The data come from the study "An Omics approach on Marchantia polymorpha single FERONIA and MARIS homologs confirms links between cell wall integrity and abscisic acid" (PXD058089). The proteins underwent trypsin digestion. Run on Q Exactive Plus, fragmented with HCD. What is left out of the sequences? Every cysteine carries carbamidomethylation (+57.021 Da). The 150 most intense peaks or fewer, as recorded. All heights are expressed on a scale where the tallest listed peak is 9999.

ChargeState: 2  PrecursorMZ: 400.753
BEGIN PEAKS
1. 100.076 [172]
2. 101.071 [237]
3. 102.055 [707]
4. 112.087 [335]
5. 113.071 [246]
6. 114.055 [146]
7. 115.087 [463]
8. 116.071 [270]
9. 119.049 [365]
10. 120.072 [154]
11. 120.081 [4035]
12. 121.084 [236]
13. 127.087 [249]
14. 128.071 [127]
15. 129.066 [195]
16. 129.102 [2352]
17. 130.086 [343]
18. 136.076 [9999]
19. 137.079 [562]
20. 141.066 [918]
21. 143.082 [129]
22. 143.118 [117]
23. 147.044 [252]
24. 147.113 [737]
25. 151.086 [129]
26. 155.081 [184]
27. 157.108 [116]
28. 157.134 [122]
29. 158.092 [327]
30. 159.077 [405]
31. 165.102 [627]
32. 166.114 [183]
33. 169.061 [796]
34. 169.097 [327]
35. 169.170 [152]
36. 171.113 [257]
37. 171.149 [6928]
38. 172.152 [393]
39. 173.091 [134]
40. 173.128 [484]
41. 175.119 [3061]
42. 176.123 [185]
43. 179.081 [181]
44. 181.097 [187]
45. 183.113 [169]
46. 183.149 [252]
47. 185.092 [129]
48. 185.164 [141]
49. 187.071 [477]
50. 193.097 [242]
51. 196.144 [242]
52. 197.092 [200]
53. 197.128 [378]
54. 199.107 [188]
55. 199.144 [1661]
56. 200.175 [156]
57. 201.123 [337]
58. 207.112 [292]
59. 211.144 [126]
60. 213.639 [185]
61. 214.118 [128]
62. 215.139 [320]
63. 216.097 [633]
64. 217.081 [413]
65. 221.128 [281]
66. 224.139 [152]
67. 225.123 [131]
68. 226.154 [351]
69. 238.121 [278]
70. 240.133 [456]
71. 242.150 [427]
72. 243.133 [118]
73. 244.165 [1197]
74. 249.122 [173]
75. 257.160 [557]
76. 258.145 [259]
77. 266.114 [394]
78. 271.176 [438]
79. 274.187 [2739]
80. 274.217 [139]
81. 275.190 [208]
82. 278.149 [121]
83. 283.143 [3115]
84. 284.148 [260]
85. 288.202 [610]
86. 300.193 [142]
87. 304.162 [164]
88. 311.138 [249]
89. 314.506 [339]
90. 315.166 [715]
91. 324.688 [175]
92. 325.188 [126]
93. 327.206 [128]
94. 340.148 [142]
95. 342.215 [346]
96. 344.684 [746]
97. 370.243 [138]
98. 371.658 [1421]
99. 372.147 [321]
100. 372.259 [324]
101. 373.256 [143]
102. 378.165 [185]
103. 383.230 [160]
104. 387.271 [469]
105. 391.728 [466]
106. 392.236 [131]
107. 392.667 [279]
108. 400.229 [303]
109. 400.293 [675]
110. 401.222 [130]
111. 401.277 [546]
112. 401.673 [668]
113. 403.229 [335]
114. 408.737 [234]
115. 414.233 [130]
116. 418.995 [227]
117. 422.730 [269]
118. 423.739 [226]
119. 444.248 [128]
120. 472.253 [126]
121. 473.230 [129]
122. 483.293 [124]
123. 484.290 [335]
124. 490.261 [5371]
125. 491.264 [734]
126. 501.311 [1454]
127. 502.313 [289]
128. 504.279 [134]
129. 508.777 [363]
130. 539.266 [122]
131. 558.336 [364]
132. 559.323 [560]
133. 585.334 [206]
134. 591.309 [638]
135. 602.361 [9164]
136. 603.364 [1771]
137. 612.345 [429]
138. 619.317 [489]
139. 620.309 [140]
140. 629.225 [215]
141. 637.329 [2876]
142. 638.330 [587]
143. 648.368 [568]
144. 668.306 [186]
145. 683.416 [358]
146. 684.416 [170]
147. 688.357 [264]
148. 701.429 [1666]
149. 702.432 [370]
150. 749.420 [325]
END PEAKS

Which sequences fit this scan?
VVTNVIR, probability 99%

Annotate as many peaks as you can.
y1 175.12 | y2 288.20 | y3 387.27 | y4 501.31 | y5 602.36 | y6 701.43 | b2 199.14 | b3 300.19 | b4 414.23 | y1-H2O 157.11 | y1-NH3 158.09 | y2-NH3 271.18 | y3-NH3 370.24 | y4-NH3 484.29 | y5-NH3 585.33 | y6-H2O 683.42 | y6-H2O 2+ 342.22 | a2 171.15 | parent-NH3 2+ 392.24 | internal VTN 315.17 | imm. R-NH3 112.09 | a2 13C 172.15 | y1 13C 176.12 | y4 13C 502.31 | y5 13C 603.36 | y6-H2O 13C 684.42 | y6 13C 702.43

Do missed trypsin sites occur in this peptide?
None present.

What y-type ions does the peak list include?
y1, y2, y3, y4, y5 and y6.

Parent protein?
Dirigent protein (AXG93_793s1040, A0A176W0P2), residues 112 to 118 (other genes whose proteins hold it: 2).

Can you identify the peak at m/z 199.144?
Ion: b2. m/z: 199.144. Corresponds to the first 2 residues (VV), charge 1+.